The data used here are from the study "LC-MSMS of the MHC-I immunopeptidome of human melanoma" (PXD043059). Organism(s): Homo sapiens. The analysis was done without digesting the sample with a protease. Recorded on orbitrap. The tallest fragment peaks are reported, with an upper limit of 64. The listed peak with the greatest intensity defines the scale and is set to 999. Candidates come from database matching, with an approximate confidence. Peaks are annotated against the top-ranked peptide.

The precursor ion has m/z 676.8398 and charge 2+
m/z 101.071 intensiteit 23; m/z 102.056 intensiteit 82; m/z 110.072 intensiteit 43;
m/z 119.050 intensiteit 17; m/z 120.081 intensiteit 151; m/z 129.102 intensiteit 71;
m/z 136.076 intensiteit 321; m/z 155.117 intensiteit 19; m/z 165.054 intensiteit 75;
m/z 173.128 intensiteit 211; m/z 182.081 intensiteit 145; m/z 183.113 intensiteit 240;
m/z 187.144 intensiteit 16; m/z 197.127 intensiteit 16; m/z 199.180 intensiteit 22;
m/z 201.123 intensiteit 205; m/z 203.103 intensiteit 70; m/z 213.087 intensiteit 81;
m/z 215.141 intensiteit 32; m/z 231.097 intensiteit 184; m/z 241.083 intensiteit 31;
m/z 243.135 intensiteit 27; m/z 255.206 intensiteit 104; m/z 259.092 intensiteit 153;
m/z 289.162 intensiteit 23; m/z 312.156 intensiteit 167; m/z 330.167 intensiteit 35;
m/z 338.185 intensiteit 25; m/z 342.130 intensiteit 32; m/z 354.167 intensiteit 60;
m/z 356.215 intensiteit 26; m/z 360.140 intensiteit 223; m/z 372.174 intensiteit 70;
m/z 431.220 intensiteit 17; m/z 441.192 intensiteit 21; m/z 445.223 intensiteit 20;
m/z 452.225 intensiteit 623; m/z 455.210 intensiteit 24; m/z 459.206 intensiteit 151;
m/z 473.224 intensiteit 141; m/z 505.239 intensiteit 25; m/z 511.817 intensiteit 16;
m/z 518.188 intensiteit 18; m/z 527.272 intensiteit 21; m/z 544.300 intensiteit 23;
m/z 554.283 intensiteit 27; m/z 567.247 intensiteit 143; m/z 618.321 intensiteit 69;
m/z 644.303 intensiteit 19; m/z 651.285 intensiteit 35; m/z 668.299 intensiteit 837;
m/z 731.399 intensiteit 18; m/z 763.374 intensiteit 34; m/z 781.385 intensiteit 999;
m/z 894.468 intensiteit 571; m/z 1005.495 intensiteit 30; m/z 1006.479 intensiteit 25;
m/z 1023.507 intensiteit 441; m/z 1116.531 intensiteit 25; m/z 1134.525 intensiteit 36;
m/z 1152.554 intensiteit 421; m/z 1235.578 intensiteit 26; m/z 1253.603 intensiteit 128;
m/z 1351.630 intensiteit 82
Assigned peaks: 182.08 -> y1 | 338.19 -> y2 | 452.23 -> y3 | 567.25 -> y4 | 668.30 -> y5 | 781.39 -> y6 | 894.47 -> y7 | 1023.51 -> y8 | 1152.55 -> y9 | 1253.60 -> y10 | 201.12 -> b2 | 330.17 -> b3 | 459.21 -> b4 | 763.37 -> y6-H2O | 1005.50 -> y8-H2O | 1006.48 -> y8-NH3 | 183.11 -> b2-H2O | 312.16 -> b3-H2O | 554.28 -> b5-H2O | 173.13 -> a2 | 187.14 -> LT-CO internal | 197.13 -> LT-H2O internal | 203.10 -> TE-CO internal | 213.09 -> TE-H2O internal | 215.14 -> LT internal | 231.10 -> TE internal | 241.08 -> EE-H2O internal | 243.14 -> EL internal | 259.09 -> EE internal | 342.13 -> TEE-H2O internal | 354.17 -> EEL-H2O internal | 356.22 -> ELL internal | 360.14 -> TEE internal | 372.17 -> EEL internal | 473.22 -> TEEL internal | 102.06 -> Imm-E | 136.08 -> Imm-Y
Likeliest peptide: VTEELLTDNRY
Assignment confidence: 0.99
Close rivals: n/a
Mods: none | Calculated monoisotopic mass: 1351.6620 Da | Precursor mass error: +2.3 ppm | Intensity explained: 87% | Measured neutral mass: 1351.665 Da